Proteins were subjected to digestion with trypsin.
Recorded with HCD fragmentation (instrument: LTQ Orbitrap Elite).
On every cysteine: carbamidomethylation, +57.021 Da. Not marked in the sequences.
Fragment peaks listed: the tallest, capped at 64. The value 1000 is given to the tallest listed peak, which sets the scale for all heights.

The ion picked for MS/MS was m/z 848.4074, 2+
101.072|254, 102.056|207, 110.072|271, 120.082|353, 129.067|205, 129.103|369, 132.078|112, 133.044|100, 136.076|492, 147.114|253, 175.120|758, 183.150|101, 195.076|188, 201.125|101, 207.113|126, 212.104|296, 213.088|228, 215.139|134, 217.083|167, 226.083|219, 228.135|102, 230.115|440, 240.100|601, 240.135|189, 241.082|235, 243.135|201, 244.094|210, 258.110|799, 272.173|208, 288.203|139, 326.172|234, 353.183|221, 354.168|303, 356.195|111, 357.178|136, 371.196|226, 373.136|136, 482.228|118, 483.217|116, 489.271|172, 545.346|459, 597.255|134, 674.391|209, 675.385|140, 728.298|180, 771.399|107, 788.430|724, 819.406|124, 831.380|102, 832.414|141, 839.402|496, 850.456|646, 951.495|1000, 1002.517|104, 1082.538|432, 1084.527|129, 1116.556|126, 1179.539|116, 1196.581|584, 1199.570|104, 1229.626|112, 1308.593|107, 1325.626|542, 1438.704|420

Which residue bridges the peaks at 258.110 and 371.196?
With a residue mass of 113.084, leucine or isoleucine (L/I) matches the gap of 113.086.

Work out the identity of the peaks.
101.072 = a(1) | 102.056 = immonium E | 136.076 = immonium Y | 175.120 = y(1) | 201.125 = int(SL) | 215.139 = int(EI-28) | 226.083 = int(EN-18) | 230.115 = a(2) | 240.100 = b(2)-18 | 241.082 = b(2)-17 | 243.135 = int(EI) | 244.094 = int(EN) | 258.110 = b(2) | 288.203 = y(2) | 353.183 = b(3)-18 | 354.168 = b(3)-17 | 357.178 = int(IEN) | 371.196 = b(3) | 482.228 = b(4)-18 | 483.217 = b(4)-17 | 545.346 = y(5) | 597.255 = b(5)-17 | 674.391 = y(6) | 728.298 = b(6)-17 | 771.399 = y(7)-17 | 788.430 = y(7) | 839.402 = prec-18(2+) | 951.495 = y(8) | 1082.538 = y(9) | 1196.581 = y(10) | 1308.593 = y(11)-17 | 1325.626 = y(11) | 1438.704 = y(12)

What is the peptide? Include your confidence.
#1 QEIENMYNEGSLIR - 99%

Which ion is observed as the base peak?
The identity of the m/z 951.495 peak is y(8): the last 8 residues (YNEGSLIR), charge 1+.